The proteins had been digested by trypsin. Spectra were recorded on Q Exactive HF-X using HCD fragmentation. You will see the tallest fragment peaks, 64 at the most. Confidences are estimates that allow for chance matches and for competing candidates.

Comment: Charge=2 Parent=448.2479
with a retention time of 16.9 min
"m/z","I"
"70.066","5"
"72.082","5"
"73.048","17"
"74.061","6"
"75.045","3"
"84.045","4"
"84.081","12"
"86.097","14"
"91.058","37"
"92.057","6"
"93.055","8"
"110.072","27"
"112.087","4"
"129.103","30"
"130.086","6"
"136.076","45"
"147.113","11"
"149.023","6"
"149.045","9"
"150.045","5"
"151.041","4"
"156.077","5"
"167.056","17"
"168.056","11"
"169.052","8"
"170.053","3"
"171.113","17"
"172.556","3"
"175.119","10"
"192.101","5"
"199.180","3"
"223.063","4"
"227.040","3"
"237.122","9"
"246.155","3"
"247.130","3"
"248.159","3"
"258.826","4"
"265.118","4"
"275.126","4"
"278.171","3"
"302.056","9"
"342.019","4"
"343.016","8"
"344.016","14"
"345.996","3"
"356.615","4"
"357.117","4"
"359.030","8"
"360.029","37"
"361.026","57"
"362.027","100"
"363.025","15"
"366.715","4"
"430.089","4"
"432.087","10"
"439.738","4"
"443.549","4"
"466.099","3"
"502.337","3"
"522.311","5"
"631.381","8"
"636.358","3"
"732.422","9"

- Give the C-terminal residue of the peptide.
  It is lysine (K).

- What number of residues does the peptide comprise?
  Its length is 7 residues.

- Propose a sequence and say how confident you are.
  YTENKLK (good, 90%)

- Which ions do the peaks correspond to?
  m/z 74.06: immonium T
m/z 84.05: immonium E-H2O
m/z 84.08: immonium K-NH3
m/z 86.10: immonium L/I
m/z 129.10: y1-H2O
m/z 130.09: y1-NH3
m/z 136.08: immonium Y
m/z 147.11: y1
m/z 237.12: a2
m/z 265.12: b2
m/z 366.72: y6²⁺
m/z 439.74: prec-NH3²⁺
m/z 502.34: y4
m/z 631.38: y5
m/z 732.42: y6

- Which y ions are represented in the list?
  y1, y4, y5 and y6.